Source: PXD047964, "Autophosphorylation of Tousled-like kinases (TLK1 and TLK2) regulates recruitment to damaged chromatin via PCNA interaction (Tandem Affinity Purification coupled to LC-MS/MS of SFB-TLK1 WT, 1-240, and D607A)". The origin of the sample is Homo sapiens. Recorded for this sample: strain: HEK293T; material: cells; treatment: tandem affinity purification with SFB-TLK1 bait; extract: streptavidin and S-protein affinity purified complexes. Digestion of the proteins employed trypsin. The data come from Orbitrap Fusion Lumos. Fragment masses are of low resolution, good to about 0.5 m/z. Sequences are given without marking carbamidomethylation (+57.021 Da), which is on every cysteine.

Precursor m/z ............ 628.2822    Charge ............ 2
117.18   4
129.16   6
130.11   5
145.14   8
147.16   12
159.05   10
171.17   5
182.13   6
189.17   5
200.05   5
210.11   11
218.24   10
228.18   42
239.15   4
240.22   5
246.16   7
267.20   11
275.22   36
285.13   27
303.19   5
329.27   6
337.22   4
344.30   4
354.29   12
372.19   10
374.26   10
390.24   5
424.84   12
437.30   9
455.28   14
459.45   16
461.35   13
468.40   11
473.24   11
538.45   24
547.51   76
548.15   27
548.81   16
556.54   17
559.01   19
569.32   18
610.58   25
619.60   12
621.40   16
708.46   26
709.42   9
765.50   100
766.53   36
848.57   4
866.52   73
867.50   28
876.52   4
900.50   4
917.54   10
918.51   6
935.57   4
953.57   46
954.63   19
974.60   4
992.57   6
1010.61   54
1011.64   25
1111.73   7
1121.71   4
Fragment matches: 147.16 is y1 +K; 275.22 is y3 +GA; 374.26 is y4 +V; 461.35 is y5 +S; 621.40 is y6 +C; 708.46 is y7 +S; 765.50 is y8 +G; 866.52 is y9 +T; 953.57 is y10 +S; 1010.61 is y11 +G; 1111.73 is y12 +T; 556.54 is y12^2+; 145.14 is b2 +GS; 246.16 is b3 +T; 303.19 is b4 +G; 390.24 is b5 +S; 129.16 is y1-18; 848.57 is y9-18; 424.84 is y9-18^2+; 935.57 is y10-18; 468.40 is y10-18^2+; 992.57 is y11-18; 547.51 is y12-18^2+; 228.18 is b3-18; 285.13 is b4-18; 372.19 is b5-18; 473.24 is b6-18; 117.18 is a2; 218.24 is y2 or a3; 619.60 is prec-18^2+; 709.42 is y7 iso1; 766.53 is y8 iso1; 867.50 is y9 iso1; 954.63 is y10 iso1; 1011.64 is y11 iso1
Proposed sequence: GSTGSTGSCSVGAK
Conf.: 99%
Mods: only the fixed ones
Elemental formula: C47H82N16O22S
Monoisotopic mass: 1254.5510 Da
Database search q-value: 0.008
Protein match: Serine/threonine-protein kinase tousled-like 1 (TLK1, Q9UKI8)
Organism: Homo sapiens
Specificity: one end was not made by the enzyme